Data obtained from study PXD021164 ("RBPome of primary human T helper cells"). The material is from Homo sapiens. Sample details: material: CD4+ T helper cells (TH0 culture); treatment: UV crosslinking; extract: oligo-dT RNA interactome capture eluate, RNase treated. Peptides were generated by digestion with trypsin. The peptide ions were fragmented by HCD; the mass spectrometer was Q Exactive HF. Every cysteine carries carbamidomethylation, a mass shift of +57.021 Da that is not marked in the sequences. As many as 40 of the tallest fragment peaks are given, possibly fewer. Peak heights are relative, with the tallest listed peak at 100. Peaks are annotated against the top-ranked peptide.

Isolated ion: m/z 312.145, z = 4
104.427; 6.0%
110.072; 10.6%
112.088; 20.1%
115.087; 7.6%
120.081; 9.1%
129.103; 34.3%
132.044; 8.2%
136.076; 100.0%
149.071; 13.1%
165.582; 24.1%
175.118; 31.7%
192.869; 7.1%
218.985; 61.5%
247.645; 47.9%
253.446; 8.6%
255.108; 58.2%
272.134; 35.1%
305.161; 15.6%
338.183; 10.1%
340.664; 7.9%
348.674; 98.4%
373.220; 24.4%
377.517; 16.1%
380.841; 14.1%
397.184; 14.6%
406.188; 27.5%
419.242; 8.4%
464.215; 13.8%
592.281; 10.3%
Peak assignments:
  175.118 y1 +R
  338.183 y2 +Y
  247.645 y3^2+ +R
  305.161 y4^2+ +D
  348.674 y5^2+ +S
  406.188 y6^2+ +D
  377.517 y8^3+ +RY
  272.134 b2 +DR
  592.281 y4-17
  397.184 y6-18^2+
  255.108 b2-17
  112.088 immonium R-17
  136.076 immonium Y
Candidates, best first:
1. DRYDSDRYR	0.99
Monoisotopic mass: 1244.5534 Da | Cleavages seen: 8 of 8 | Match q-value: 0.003 | Neutral mass: 1244.551 Da | Residues whose order the peaks leave open: none